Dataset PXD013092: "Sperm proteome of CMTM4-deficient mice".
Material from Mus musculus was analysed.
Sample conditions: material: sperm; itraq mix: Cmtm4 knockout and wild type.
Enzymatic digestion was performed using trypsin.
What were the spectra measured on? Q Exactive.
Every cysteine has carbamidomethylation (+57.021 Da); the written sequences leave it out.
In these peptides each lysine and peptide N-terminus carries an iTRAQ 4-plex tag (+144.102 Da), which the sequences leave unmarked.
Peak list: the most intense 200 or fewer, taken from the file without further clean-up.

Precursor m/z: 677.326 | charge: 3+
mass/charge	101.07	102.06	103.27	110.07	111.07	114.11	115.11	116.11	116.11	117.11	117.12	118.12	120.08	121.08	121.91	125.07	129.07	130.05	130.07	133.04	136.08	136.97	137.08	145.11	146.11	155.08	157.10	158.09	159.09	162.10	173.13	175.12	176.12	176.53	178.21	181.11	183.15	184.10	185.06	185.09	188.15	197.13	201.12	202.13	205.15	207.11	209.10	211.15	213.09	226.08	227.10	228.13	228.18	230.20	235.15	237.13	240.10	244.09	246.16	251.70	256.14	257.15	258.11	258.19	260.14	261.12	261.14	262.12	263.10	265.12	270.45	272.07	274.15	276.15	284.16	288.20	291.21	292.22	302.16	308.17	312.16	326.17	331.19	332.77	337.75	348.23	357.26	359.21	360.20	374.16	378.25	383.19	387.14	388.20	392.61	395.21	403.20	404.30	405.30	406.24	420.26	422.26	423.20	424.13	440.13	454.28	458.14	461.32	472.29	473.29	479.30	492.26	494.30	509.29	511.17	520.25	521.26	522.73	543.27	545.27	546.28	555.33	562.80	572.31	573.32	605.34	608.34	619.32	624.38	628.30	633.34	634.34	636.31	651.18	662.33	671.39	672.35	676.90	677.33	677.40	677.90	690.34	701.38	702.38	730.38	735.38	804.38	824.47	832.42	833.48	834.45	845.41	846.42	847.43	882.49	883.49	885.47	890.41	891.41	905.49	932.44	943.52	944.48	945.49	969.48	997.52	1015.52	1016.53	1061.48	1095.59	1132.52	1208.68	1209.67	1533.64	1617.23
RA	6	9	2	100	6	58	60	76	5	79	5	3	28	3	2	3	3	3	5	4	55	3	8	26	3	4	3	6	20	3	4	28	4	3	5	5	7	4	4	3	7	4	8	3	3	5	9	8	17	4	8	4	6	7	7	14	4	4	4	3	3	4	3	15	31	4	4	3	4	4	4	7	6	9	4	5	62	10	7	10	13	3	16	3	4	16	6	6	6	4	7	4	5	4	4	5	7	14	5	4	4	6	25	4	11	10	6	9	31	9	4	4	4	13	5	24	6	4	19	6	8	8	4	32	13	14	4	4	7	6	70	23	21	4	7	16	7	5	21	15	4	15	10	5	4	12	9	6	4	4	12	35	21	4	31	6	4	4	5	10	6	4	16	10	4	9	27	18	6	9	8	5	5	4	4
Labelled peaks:
- Q immonium, 101.07
- E immonium, 102.06
- reporter, 114.11
- reporter, 115.11
- reporter, 116.11
- reporter, 116.11
- reporter, 117.11
- reporter, 117.12
- reporter+i, 118.12
- F immonium, 120.08
- F immonium+i, 121.08
- Y immonium, 136.08
- Y immonium+i, 137.08
- intact tag, 145.11
- intact tag+i, 146.11
- y1-NH3, 158.09
- W immonium, 159.09
- y1, 175.12
- y1+i, 176.12
- b1, 331.19
- b3, 543.27
- y6-CH4SO, 572.31
- y6-CH4SO+i, 573.32
- y6, 636.31
- y7-CH4SO, 671.39
- b4, 690.34
- y7, 735.38
- b5, 804.38
- y8-CH4SO, 834.45
- y9-CH4SO, 905.49
- b6, 932.44
- y9, 969.48
- b7, 1061.48
- b8, 1132.52
Hits:
1) WPDFNQEAYVGGTM(+15.99)VR, near certain, 99%
Chemical formula: C88[13C]3H132N23[15N]O27S
Monoisotopic mass: 2028.9485 Da
Cleavages seen: 10 of 15
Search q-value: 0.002
Protein: Polypeptide N-acetylgalactosaminyltransferase 2 (Galnt2, Q6PB93)
Residues: 77-92
Taxon: Mus musculus
Measured neutral mass: 2028.956 Da